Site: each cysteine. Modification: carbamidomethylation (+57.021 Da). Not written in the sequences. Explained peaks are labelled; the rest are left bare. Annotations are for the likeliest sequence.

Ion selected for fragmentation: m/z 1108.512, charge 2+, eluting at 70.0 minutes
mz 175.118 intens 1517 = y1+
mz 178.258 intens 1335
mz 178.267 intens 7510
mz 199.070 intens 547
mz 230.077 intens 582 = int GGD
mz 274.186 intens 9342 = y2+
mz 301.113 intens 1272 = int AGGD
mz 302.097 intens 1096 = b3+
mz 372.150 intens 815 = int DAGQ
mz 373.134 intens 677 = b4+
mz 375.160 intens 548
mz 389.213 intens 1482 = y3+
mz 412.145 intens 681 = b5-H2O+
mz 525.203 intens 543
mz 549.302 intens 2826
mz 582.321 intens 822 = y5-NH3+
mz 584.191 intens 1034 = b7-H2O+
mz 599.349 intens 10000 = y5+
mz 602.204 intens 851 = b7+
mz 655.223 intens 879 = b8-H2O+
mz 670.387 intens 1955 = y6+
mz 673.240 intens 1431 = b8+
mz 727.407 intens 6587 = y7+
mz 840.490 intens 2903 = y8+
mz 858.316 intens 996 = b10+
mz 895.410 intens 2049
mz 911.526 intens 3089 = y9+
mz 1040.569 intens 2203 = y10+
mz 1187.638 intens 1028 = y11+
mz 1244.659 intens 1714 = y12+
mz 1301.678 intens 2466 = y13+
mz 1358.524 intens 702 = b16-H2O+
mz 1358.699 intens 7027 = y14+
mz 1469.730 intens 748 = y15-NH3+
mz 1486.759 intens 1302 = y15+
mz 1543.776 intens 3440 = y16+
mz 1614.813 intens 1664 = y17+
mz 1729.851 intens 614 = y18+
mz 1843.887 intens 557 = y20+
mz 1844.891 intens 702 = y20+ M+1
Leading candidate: DGEAGGDAGQGGGFEALGAPLDVR
P(correct): 99%
PTMs: none
Formula: C92H142N28O36
Calculated monoisotopic mass: 2215.0142 Da
Bonds covered: 19 of 23
Protein match: Kelch repeat and BTB domain containing 11 (KBTBD11, A0A2I3MDD5)
Location: 578-601
Observed mass: 2215.009 Da
Order not fixed by the main ion series: D1-E3, P20-L21

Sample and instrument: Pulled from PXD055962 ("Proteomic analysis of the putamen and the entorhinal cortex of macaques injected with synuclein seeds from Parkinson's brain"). Sample details: organism: Papio (baboon). Proteolytic enzyme: trypsin. MS instrument: Orbitrap Fusion Lumos | fragmentation: HCD.